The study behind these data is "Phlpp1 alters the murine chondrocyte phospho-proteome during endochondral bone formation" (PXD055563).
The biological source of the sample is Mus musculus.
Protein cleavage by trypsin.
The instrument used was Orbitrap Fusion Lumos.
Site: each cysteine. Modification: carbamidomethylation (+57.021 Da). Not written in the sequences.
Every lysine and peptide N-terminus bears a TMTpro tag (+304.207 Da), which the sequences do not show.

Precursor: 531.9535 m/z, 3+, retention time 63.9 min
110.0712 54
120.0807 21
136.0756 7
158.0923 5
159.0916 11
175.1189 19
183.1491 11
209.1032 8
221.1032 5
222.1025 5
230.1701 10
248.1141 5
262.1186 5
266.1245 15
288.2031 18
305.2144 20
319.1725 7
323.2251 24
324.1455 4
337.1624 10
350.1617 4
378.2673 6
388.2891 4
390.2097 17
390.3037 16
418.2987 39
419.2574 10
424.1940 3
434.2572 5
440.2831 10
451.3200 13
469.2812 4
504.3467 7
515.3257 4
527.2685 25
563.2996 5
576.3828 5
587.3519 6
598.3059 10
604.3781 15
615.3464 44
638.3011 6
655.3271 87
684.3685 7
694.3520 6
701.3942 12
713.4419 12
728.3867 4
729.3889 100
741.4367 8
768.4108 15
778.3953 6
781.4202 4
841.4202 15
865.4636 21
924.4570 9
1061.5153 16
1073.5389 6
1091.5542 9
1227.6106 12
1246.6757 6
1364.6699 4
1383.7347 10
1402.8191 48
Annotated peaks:
imm(H): 110.07
imm(F): 120.08
imm(Y): 136.08
y1-NH3: 158.09
y1: 175.12
AH internal: 209.10
FN internal: 262.12
GAH internal: 266.12
whole tag: 305.21
y3: 319.17
GAHA internal: 337.16
y4: 390.21
a1: 440.28
y5: 527.27
a2: 587.35
y6: 598.31
b2: 615.35
y7-NH3: 638.30
y7: 655.33
a3: 701.39
b3: 729.39
y8: 768.41
y9: 865.46
Top candidate: YFNPIGAHASGR (99%)
Mods: only the fixed ones; Elemental formula: C66[13C]7H109N19[15N]2O19; Monoisotopic mass: 1592.8384 Da; Mass error: +0.2 ppm; Explained intensity: 56%; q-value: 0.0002; Source protein: UDP-glucose 4-epimerase (Gale, Q8R059); Species: Mus musculus; Precursor neutral mass: 1592.839 Da